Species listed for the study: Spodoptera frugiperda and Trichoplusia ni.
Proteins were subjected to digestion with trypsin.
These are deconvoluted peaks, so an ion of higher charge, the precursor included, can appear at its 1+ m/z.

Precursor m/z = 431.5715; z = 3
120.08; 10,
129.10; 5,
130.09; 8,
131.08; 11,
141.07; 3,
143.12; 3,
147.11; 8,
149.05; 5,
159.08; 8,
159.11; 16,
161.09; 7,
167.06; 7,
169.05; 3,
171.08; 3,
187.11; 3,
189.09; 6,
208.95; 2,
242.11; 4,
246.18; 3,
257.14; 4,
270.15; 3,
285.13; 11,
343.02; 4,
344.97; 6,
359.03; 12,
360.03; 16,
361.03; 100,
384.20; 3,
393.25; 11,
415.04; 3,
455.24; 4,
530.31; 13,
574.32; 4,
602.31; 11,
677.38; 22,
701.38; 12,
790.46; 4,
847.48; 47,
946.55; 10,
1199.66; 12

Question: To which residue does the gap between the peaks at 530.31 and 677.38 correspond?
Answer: The two peaks differ by 147.07; this matches phenylalanine (F), residue mass 147.07.

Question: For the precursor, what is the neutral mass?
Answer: 1291.693 Da = 3 × (m/z − 1.00728).

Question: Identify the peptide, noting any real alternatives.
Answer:
1. GTTSVGLFHFVK (prob. 0.99)

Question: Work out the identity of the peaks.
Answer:
147.11: y1
246.18: y2
393.25: y3
530.31: y4
677.38: y5
790.46: y6
847.48: y7
946.55: y8
159.08: b2
129.10: y1-H2O
130.09: y1-NH3
141.07: b2-H2O
242.11: b3-H2O
131.08: a2
384.20: internal HFV
455.24: internal GLFH
120.08: imm(F)

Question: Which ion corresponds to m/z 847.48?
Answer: m/z 847.48 is labelled y7, which refers to the last 7 residues (GLFHFVK), charge 1+.